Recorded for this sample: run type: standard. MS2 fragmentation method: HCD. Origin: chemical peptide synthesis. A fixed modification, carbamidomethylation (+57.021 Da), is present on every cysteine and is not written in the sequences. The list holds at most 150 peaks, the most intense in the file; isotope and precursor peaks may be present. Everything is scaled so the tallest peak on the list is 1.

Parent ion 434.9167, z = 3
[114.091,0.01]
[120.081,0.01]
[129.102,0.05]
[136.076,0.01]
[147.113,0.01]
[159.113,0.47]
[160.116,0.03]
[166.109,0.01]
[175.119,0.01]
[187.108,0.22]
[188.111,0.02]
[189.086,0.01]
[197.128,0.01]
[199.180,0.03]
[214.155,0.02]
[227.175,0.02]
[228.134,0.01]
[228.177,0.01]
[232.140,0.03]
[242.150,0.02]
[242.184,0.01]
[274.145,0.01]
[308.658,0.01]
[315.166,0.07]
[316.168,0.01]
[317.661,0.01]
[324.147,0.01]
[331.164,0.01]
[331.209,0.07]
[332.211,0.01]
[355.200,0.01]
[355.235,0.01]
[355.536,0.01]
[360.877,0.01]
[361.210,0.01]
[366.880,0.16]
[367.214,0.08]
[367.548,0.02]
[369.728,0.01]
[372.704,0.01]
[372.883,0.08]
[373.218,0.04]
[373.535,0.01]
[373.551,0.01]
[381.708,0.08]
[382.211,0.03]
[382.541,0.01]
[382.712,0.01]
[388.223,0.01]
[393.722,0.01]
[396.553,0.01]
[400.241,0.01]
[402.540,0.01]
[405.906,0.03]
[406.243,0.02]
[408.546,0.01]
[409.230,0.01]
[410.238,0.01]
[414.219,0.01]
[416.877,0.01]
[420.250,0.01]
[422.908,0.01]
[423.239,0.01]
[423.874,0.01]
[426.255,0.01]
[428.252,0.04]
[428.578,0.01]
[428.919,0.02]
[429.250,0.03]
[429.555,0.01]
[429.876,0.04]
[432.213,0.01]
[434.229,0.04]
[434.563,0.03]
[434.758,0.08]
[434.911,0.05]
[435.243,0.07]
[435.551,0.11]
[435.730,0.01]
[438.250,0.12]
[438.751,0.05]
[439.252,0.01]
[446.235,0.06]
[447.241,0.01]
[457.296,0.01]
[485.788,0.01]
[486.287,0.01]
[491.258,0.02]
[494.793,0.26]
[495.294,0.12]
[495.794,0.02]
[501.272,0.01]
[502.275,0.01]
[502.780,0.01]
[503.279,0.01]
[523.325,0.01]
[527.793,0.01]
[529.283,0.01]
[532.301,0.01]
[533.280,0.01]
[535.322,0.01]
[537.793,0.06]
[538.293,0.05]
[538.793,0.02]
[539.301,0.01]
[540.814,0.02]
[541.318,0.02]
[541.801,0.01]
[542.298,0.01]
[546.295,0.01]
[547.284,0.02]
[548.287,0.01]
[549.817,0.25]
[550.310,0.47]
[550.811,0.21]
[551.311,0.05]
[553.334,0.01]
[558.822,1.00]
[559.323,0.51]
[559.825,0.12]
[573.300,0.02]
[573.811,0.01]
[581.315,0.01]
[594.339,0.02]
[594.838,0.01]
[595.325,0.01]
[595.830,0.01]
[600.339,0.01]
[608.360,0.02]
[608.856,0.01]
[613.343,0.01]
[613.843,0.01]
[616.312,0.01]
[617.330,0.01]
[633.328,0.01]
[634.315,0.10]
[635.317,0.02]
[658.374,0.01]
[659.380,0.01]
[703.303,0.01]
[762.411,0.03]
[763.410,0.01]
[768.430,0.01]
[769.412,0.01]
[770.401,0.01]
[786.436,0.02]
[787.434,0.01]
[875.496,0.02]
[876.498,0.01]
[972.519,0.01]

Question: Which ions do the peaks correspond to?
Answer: 175.119 -> y1, 232.140 -> y2, 331.209 -> y3, 166.109 -> y3^2+, 446.235 -> y4, 547.284 -> y5, 274.145 -> y5^2+, 634.315 -> y6, 317.661 -> y6^2+, 762.411 -> y7, 381.708 -> y7^2+, 875.496 -> y8, 438.250 -> y8^2+, 494.793 -> y9^2+, 558.822 -> y10^2+, 372.883 -> y10^3+, 608.360 -> y11^2+, 405.906 -> y11^3+, 187.108 -> b2, 315.166 -> b3, 428.252 -> b4, 308.658 -> y6-H2O^2+, 372.704 -> y7-H2O^2+, 485.788 -> y9-H2O^2+, 549.817 -> y10-H2O^2+, 550.310 -> y10-NH3^2+, 523.325 -> b5-H2O, 369.728 -> b7-H2O^2+, 420.250 -> b8-H2O^2+, 527.793 -> b10-NH3^2+, 159.113 -> a2, 189.086 -> int(ST), 199.180 -> int(LL-CO), 214.155 -> int(QL-CO), 227.175 -> int(LL), 228.134 -> int(VQ), 242.150 -> int(QL), 242.184 -> int(LK), 355.235 -> int(QLL), 160.116 -> a2 M+1, 188.111 -> b2 M+1, 228.177 -> int(LL) M+1, 316.168 -> b3 M+1, 332.211 -> y3 M+1, 373.218 -> y10^3+ M+1, 373.551 -> y10^3+ M+2, 382.211 -> y7^2+ M+1, 382.712 -> y7^2+ M+2, 406.243 -> y11^3+ M+1, 438.751 -> y8^2+ M+1, 439.252 -> y8^2+ M+2, 447.241 -> y4 M+1, 486.287 -> y9-H2O^2+ M+1, 495.294 -> y9^2+ M+1, 495.794 -> y9^2+ M+2, 548.287 -> y5 M+1, 550.811 -> y10-NH3^2+ M+1, 551.311 -> y10-NH3^2+ M+2, 559.323 -> y10^2+ M+1, 559.825 -> y10^2+ M+2, 608.856 -> y11^2+ M+1, 635.317 -> y6 M+1, 763.410 -> y7 M+1, 876.498 -> y8 M+1

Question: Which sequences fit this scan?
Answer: {"SVQLLKSTDVGR": "99%"}